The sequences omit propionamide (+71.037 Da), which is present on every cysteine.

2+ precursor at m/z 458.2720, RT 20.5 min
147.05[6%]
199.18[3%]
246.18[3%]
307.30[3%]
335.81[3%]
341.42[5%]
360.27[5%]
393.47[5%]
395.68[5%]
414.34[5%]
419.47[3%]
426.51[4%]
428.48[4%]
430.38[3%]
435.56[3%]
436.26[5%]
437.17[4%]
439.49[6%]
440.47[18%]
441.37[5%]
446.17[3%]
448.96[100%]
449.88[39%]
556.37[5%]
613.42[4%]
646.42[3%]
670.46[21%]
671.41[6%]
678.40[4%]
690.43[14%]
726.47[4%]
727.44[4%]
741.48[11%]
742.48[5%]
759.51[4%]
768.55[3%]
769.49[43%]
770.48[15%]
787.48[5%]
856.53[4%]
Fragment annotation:
  147.05 y1
  246.18 y2
  360.27 y4
  646.42 y7
  759.51 y8
  341.42 b3
  556.37 b5
  613.42 b6
  670.46 b7
  769.49 b8
  741.48 y8-H2O or a8
  448.96 prec-H2O^2+
  671.41 b7 iso1
  770.48 b8 iso1
Top candidate: RLASQGGVK (prob. 0.99)
Mods: none | Calculated mass: 914.5298 Da | Precursor mass error: -0.3 ppm | Share of listed intensity explained: 59% | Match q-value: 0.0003 | Protein: Tyrosine--tRNA ligase (tyrS, Q18C40) | Position in protein: 360-368 | Taxon: Clostridioides difficile | Neutral mass: 914.529 Da | Residues whose order the peaks leave open: S4-Q5

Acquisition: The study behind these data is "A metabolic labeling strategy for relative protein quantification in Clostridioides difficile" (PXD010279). Biological source: Clostridioides difficile 630. Experimental condition: strain: 630Δerm; material: cells; extract: cytosolic protein fraction; medium: brain heart infusion (BHI) complex medium; time: late exponential phase; internal standard: 15N-labelled cells grown on 15N-CDCM. The digestion used trypsin. Instrument used: LTQ Orbitrap Velos. Fragmentation used: CID. The fragment scans are low resolution (about ±0.5 m/z).